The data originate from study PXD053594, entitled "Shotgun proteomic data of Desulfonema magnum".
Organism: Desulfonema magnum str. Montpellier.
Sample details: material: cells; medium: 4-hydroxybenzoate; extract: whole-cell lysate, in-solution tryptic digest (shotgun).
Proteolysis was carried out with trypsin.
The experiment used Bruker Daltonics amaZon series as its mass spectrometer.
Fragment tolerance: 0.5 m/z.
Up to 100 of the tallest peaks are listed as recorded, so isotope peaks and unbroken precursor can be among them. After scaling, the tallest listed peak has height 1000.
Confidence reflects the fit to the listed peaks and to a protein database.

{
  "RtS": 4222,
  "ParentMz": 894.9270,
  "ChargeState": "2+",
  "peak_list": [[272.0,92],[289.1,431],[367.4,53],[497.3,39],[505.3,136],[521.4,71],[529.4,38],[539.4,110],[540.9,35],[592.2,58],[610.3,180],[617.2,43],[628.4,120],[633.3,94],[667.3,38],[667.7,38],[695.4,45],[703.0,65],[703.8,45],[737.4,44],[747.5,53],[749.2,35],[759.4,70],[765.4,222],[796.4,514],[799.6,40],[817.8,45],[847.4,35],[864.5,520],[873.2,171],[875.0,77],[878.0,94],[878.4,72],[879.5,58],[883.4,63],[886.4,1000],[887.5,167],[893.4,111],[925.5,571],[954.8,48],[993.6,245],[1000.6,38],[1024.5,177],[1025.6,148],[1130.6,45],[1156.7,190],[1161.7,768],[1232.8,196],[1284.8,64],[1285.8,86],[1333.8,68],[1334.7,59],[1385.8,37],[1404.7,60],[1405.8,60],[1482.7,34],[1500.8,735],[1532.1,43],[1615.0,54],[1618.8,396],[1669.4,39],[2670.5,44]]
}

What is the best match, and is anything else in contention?
GITIATAHVEYQTDNR - 99%

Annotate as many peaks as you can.
272.0 (b3) | 289.1 (y2) | 367.4 (b4-H2O) | 497.3 (b10++) | 505.3 (y4) | 529.4 (a6) | 539.4 (b6-H2O) | 610.3 (b7-H2O) | 628.4 (b7) | 633.3 (y5) | 667.3 (y11++) | 703.0 (y12++) | 737.4 (a8) | 747.5 (b8-H2O) | 759.4 (y13++) | 765.4 (b8) | 796.4 (y6) | 864.5 (b9) | 886.4 (prec-H2O++) | 925.5 (y7) | 993.6 (b10) | 1024.5 (y8) | 1156.7 (b11) | 1161.7 (y9) | 1232.8 (y10) | 1284.8 (b12) | 1333.8 (y11) | 1334.7 (y11 isotope) | 1385.8 (b13) | 1404.7 (y12) | 1405.8 (y12 isotope) | 1482.7 (b14-H2O) | 1500.8 (b14) | 1615.0 (b15) | 1618.8 (y14)

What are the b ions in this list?
b3, b7, b8, b9, b10, b11, b12, b13, b14 and b15.

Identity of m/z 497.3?
Ion b10++ is the peak at m/z 497.3: the first 10 residues (GITIATAHVE), charge 2+.

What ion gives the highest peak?
m/z 886.4 represents prec-H2O++, namely the whole peptide after loss of water.